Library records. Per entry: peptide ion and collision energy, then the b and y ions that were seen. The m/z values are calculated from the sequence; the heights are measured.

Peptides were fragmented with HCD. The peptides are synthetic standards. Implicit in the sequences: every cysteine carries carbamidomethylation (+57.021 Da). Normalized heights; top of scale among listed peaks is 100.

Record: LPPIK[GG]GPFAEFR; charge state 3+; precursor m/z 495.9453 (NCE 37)
m/z 175.12 (17) = y1;
m/z 211.14 (32) = b2;
m/z 261.64 (1) = y4^2+;
m/z 308.20 (10) = b3;
m/z 322.19 (59) = y2;
m/z 383.70 (5) = y6^2+;
m/z 421.28 (2) = b4;
m/z 451.23 (25) = y3;
m/z 522.27 (73) = y4;
m/z 533.28 (9) = y8^2+;
m/z 589.82 (4) = y9^2+;
m/z 638.35 (18) = y10^2+;
m/z 669.34 (44) = y5;
m/z 686.87 (11) = y11^2+;
m/z 720.44 (3) = b6;
m/z 766.39 (37) = y6;
m/z 823.41 (100) = y7;
m/z 1065.55 (51) = y8;
m/z 1178.63 (10) = y9;
m/z 1275.68 (3) = y10

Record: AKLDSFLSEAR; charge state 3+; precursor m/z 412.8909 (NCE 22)
m/z 175.12 (2) = y1;
m/z 200.14 (2) = b2;
m/z 231.62 (10) = y4^2+;
m/z 246.16 (15) = y2;
m/z 288.16 (8) = y5^2+;
m/z 331.68 (1) = b6^2+;
m/z 375.20 (14) = y3;
m/z 388.22 (1) = b7^2+;
m/z 428.25 (2) = b4;
m/z 431.74 (1) = b8^2+;
m/z 462.23 (100) = y4;
m/z 515.28 (8) = b5;
m/z 575.31 (24) = y5;
m/z 662.35 (48) = b6;
m/z 775.43 (5) = b7

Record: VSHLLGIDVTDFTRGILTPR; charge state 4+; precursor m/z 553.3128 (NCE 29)
m/z 187.11 (7) = b2;
m/z 272.17 (1) = y2;
m/z 324.17 (4) = b3;
m/z 373.22 (2) = y3;
m/z 418.24 (12) = b8^2+;
m/z 426.24 (2) = y11^3+;
m/z 437.25 (7) = b4;
m/z 457.28 (4) = y8^2+;
m/z 459.26 (1) = y12^3+;
m/z 486.30 (3) = y4;
m/z 518.30 (2) = b10^2+;
m/z 530.82 (25) = y9^2+;
m/z 550.33 (7) = b5;
m/z 588.33 (46) = y10^2+;
m/z 607.36 (17) = b6;
m/z 638.85 (100) = y11^2+;
m/z 656.41 (2) = y6;
m/z 679.38 (2) = b19^3+;
m/z 688.39 (21) = y12^2+;
m/z 720.44 (8) = b7;
m/z 745.90 (35) = y13^2+;
m/z 806.43 (1) = b15^2+;
m/z 830.95 (1) = y15^2+;
m/z 835.47 (23) = b8;
m/z 934.54 (4) = b9

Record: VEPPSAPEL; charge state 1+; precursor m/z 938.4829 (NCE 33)
m/z 229.12 (3) = b2;
m/z 261.14 (1) = y2;
m/z 358.20 (21) = y3;
m/z 429.23 (4) = y4;
m/z 581.29 (11) = b6;
m/z 613.32 (9) = y6;
m/z 710.37 (100) = y7